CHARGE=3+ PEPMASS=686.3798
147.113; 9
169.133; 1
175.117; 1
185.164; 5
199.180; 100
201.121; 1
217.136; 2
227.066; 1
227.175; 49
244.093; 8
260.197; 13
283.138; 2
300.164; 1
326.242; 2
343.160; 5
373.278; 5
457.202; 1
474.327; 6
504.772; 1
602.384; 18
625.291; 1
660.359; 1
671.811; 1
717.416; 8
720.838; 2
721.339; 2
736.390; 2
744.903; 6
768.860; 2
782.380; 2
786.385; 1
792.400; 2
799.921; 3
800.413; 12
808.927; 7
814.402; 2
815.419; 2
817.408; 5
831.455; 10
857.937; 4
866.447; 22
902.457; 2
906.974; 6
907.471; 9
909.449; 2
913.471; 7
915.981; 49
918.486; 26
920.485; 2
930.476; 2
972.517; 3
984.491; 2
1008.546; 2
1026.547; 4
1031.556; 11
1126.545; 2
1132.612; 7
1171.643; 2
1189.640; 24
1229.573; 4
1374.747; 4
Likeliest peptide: LIVDQNGKGTISNDGATILK (secure, 99%)
Modifications: none
Chemical formula: C88H153N25O31
Calculated monoisotopic mass: 2056.1164 Da
Precursor mass error: +0.6 ppm
Intensity explained: 88%
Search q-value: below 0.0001
From protein: T-complex protein 1 subunit eta (A0A7M6UCQ1)
Residues: 47-66
Precursor neutral mass: 2056.118 Da
Order not fixed by the main ion series: G7-K8, G15-A16
Fragment assignments:
y1 147.113
y2 260.197
y3 373.278
y4 474.327
y6 602.384
y7 717.416
y8 831.455
y9 918.486
y10 1031.556
y11 1132.612
y12 1189.640
y14 1374.747
y15^2 744.903
y16^2 808.927
y17^2 866.447
y18^2 915.981
y19^2 972.517
b2 227.175
b3 326.242
b10 1026.547
b16^2 792.400
y12-H2O 1171.643
y15-NH3^2 736.390
y16-H2O^2 799.921
y16-NH3^2 800.413
y17-NH3^2 857.937
y18-H2O^2 906.974
y18-NH3^2 907.471
b10-H2O 1008.546
b10-H2O^2 504.772
a2 199.180
internal-IS 201.121
internal-DQ 244.093
internal-NGK 300.164
internal-VDQ 343.160
internal-VDQN 457.202

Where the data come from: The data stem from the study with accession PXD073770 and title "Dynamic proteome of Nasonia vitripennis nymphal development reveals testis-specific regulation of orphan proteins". The sample was obtained from Nasonia vitripennis. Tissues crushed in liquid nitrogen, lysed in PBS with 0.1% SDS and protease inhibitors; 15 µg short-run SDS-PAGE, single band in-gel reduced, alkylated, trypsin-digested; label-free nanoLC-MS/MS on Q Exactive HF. Proteins were cut into peptides with trypsin. The measurements were made on Q Exactive HF.